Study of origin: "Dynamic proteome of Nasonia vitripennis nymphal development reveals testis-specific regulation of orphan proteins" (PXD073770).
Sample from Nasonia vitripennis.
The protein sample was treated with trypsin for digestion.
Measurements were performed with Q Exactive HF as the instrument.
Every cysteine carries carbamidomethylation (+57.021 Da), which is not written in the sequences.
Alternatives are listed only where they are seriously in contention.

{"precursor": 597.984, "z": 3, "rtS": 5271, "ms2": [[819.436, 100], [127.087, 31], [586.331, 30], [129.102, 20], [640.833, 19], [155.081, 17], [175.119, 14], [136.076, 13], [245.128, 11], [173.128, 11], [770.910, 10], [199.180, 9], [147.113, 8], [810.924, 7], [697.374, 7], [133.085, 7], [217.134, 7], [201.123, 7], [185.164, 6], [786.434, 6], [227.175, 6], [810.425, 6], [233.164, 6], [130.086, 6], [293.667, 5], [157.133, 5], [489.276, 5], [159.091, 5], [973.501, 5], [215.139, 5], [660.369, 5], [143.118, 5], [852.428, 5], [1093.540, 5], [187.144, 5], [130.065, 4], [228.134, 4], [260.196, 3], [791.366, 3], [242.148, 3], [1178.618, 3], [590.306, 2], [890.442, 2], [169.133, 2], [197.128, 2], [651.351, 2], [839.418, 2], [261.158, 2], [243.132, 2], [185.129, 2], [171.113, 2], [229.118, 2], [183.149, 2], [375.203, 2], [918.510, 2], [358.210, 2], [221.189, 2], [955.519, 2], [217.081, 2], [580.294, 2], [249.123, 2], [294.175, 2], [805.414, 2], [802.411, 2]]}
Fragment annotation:
mz,ion
175.119,y1 +R
489.276,y4 +SLN
586.331,y5 +P
293.667,y5²⁺
640.833,y11²⁺
697.374,y12²⁺ +I
770.910,y13²⁺ +F
819.436,y14²⁺ +P
155.081,b2 +GP
1093.540,b10
810.425,y14-H2O²⁺
810.924,y14-NH3²⁺
127.087,a2
173.128,internal SL-CO
201.123,internal SL
217.134,internal PF-CO
228.134,internal LN
233.164,internal FI-CO
245.128,internal PF
261.158,internal FI
358.210,internal PFI
Putative peptide: GPPFIPFIDSLPSLNR and a sodium ion in place of a proton (+21.982 Da), position not fixed by the fragments
Conf.: fairly high, 90%
Runners-up: none
Precursor neutral mass: 1790.930 Da